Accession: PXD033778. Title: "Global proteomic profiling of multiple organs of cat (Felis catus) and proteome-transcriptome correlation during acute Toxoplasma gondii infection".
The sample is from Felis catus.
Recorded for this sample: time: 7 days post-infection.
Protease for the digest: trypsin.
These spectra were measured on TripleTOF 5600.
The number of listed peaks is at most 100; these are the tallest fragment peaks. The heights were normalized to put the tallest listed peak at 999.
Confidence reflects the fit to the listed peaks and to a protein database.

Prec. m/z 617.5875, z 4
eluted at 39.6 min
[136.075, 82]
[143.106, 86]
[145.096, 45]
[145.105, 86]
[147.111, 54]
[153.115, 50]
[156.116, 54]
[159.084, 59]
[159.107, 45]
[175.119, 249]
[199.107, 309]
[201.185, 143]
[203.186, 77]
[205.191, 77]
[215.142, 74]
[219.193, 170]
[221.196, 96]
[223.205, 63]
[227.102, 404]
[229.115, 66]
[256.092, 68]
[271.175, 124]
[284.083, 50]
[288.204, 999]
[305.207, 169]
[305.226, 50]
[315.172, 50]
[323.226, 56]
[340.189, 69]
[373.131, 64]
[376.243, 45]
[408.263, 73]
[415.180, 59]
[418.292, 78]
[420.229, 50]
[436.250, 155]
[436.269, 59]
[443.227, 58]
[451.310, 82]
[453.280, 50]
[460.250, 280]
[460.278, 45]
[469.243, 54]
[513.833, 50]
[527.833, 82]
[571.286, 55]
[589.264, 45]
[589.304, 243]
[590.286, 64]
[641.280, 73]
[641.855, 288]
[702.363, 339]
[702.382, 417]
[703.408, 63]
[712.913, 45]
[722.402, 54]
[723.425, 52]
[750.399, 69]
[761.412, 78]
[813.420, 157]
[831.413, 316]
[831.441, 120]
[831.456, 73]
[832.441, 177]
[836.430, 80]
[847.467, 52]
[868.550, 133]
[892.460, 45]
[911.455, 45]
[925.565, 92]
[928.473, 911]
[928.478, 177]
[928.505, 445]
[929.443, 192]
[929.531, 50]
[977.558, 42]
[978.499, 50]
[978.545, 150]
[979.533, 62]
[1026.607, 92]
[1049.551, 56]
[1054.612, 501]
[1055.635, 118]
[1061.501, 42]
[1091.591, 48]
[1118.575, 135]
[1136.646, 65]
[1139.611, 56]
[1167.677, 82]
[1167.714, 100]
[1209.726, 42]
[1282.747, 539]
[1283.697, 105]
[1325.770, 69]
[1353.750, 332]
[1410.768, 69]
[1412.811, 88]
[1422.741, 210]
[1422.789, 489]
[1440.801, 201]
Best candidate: [iTRAQ8plex]-MK[iTRAQ8plex]GEIDASVPELEGDLR (99%)
Monoisotopic mass: 2466.3249 Da | Precursor error: -1.6 ppm | Intensity explained: 54% | Backbone bonds with an ion: 15 of 16 | Species: Felis catus | Neutral mass: 2466.321 Da
Marked peaks: 175.119 y1; 288.204 y2; 460.250 y4; 589.304 y5; 702.382 y6; 831.413 y7; 928.473 y8; 436.250 b1; 868.550 b2; 925.565 b3; 1054.612 b4; 1167.714 b5; 1282.747 b6; 1353.750 b7; 1440.801 b8; 271.175 y2-17; 443.227 y4-17; 571.286 y5-18; 813.420 y7-18; 911.455 y8-17; 1422.789 b8-18; 408.263 a1; 1325.770 a7; 1412.811 a8; 199.107 int PE-28; 227.102 int PE; 340.189 int PEL; 415.180 int GEID; 641.280 int PELEGD